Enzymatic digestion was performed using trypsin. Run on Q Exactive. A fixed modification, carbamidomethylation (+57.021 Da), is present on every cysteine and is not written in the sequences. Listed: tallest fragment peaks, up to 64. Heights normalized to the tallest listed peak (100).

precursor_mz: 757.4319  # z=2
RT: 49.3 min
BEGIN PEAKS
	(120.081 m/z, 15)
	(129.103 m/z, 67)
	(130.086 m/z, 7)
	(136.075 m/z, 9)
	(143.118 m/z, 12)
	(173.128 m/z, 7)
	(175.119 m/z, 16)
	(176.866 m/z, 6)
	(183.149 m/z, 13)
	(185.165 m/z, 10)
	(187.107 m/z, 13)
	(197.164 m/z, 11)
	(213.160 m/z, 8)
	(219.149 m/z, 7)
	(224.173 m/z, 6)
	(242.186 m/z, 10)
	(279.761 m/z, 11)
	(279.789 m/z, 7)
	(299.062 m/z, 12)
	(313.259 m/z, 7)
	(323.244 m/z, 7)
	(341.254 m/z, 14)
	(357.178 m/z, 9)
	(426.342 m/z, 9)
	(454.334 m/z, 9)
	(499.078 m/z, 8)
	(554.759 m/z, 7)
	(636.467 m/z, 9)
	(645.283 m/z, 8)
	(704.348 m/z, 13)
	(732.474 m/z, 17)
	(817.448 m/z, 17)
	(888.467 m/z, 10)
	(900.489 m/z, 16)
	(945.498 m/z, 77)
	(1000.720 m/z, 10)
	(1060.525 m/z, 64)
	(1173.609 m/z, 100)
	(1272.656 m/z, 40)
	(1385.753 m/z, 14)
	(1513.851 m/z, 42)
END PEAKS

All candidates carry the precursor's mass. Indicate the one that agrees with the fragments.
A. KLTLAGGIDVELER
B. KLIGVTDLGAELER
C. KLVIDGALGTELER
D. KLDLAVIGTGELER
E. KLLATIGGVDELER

Best fit: C

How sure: firm, 99%
Ion assignments:
175.119	y1
185.165	internal LV-CO
213.160	internal LV
224.173	b2-H2O
242.186	b2
313.259	a3
323.244	b3-H2O
341.254	b3
357.178	internal IDGA
426.342	a4
454.334	b4
704.348	y6
817.448	y7
888.467	y8
945.498	y9
1060.525	y10
1173.609	y11
1272.656	y12
1385.753	y13
1513.851	prec